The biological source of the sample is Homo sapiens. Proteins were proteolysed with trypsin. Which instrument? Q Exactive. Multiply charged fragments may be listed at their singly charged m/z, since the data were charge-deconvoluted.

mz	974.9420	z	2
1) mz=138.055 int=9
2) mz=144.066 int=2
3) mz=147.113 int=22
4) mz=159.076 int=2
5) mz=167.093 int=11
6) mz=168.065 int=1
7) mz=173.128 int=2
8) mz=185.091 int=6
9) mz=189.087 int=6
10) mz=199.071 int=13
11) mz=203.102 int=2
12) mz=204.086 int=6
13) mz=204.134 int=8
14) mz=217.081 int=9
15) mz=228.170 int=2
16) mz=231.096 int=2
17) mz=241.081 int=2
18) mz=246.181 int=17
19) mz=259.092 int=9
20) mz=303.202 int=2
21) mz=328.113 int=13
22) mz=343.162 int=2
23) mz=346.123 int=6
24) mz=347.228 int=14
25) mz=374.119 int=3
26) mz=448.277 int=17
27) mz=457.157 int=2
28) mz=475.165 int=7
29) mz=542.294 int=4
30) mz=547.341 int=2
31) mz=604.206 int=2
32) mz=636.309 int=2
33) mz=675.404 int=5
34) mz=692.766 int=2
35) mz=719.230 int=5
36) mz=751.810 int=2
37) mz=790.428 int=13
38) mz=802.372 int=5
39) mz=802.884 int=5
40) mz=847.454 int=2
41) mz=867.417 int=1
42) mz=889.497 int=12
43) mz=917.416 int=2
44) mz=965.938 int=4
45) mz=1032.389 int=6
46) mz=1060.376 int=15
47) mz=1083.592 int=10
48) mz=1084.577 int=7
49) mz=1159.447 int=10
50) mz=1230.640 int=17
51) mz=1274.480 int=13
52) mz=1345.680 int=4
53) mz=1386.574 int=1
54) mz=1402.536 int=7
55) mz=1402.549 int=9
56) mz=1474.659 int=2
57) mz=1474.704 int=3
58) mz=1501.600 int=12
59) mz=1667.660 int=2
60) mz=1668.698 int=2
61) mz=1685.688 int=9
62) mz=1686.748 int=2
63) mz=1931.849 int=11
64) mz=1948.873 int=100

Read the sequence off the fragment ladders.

A precursor at m/z 974.9420 with charge 2+ means a neutral mass of 1947.869 Da.

We read the y series from the C-terminus, starting from water plus a proton (19.018):
y1 147.113: +128.095 = K
y2 246.181: +99.068 = V
y3 347.228: +101.047 = T
y4 448.277: +101.049 = T
y5 547.341: +99.064 = V
y6 675.404: +128.063 = Q
y7 790.428: +115.024 = D
y8 889.497: +99.069 = V
y9 1083.592: +194.095 = H(+57.02)
y11 1345.680: +262.088 = possibly D + F, or M + M (order not shown)
y12 1474.704: +129.024 = E
Last y ion to whole peptide (MH+): 474.17 = unidentified residues

With a proton (1.007) as the starting point, the b ladder from the N-terminus reads:
b2 217.081: +216.074 = possibly D + T, or E + S (order not shown)
b3 346.123: +129.042 = E
b4 475.165: +129.042 = E
b5 604.206: +129.041 = E
b6 719.230: +115.024 = D
b 1060.376: +341.146 = unidentified residues
b 1159.447: +99.071 = V
b 1274.480: +115.033 = D
b 1402.536: +128.056 = Q
b 1501.600: +99.064 = V

Between the cleavages of b 719.230 and y 1083.592, by the precursor mass: 147.06 = F

Partial sequence: <216.074>EEEDFH[+57.0215]VDQVTTVK.

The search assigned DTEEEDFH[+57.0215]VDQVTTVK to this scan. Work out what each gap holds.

Gap 216.074 -> DT (216.075)
Total: 1947.870 Da calculated, 1947.869 Da from the precursor.

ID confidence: probable, 90%
Peak annotations: 147.113 (y1) | 246.181 (y2) | 347.228 (y3) | 448.277 (y4) | 547.341 (y5) | 675.404 (y6) | 790.428 (y7) | 889.497 (y8) | 1083.592 (y9) | 542.294 (y9 2+) | 1230.640 (y10) | 1345.680 (y11) | 1474.704 (y12) | 802.372 (y13 2+) | 917.416 (y15 2+) | 217.081 (b2) | 346.123 (b3) | 475.165 (b4) | 604.206 (b5) | 719.230 (b6) | 1060.376 (b8) | 1159.447 (b9) | 1274.480 (b10) | 1402.536 (b11) | 1501.600 (b12) | 228.170 (y2-H2O) | 199.071 (b2-H2O) | 328.113 (b3-H2O) | 457.157 (b4-H2O) | 692.766 (b11-H2O 2+) | 1685.688 (b14-H2O) | 189.087 (a2) | 1032.389 (a8) | 965.938 (parent-H2O 2+) | 1948.873 (parent) | 185.091 (internal TT-H2O) | 203.102 (internal TT) | 231.096 (internal TE) | 241.081 (internal EE-H2O) | 259.092 (internal EE) | 343.162 (internal VDQ) | 374.119 (internal EED)